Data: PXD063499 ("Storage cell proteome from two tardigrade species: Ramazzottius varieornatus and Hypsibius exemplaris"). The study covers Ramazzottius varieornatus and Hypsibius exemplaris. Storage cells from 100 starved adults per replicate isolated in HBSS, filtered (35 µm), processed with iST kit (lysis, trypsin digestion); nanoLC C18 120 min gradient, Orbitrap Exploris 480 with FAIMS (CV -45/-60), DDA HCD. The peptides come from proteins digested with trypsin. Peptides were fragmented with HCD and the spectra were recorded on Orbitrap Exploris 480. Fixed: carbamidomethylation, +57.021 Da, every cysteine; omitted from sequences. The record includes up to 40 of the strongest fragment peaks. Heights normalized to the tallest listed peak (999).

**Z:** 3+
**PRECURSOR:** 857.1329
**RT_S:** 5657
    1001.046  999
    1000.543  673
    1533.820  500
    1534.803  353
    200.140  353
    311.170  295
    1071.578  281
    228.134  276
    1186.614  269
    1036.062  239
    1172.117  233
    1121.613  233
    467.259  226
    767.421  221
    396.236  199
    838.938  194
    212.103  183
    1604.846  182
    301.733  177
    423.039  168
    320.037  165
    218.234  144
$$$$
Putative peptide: NLTVAAPNIAAPIHSNLDLNLGGGAR (90%)
Calculated monoisotopic mass: 2568.3772 Da; Mass error: -0.1 ppm; Share of listed intensity explained: 68%; Bonds covered: 7 of 25; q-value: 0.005; From protein: Cytosolic-abundant heat soluble protein 3 (CAHS3, J7M3T1); Organism: Ramazzottius varieornatus; Measured neutral mass: 2568.377 Da; Residues the ladder does not order: N1-L2, T3-V4, P7-A10, P12-H14, S15-R26
Peak assignments: 1001.046 is y20++ 13C, 1000.543 is y20++, 1533.820 is y15+, 200.140 is a2+, 311.170 is b3-H2O+, 1071.578 is y22++, 228.134 is b2+, 1186.614 is y12+, 1036.062 is y21++, 767.421 is y15++, 212.103 is int(PN), 1604.846 is y16+